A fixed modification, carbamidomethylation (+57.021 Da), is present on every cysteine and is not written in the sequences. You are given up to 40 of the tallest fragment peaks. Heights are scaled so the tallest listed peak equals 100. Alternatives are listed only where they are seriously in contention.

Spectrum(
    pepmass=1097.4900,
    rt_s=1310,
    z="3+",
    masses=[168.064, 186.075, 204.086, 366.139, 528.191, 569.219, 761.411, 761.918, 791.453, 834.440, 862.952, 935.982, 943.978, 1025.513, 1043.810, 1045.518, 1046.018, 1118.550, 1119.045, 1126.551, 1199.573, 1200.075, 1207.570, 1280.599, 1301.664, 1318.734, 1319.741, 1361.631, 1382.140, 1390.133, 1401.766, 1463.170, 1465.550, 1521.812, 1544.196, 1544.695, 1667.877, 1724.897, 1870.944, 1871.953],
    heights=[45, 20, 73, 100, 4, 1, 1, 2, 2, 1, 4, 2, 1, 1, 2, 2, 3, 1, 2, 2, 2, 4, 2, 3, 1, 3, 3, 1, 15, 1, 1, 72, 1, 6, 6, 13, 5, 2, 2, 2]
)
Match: no reliable match

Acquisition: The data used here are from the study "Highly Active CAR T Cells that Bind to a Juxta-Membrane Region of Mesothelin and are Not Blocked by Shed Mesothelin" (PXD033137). The sample is from Homo sapiens. The study maps the protease cleavage sites that release shed mesothelin (MSLN) from cells, to support an antibody and CAR T cells that bind the juxta-membrane region. Shed MSLN was immunoaffinity-purified from patient ascites, fractionated and trypsin-digested to identify its C-terminal ends by LC-MS. Recorded for this sample: material: ascites; extract: anti-MSLN affinity-purified shed MSLN, trypsin digest; fraction: fraction 2. Enzyme: trypsin. The mass spectrometer was Orbitrap Fusion.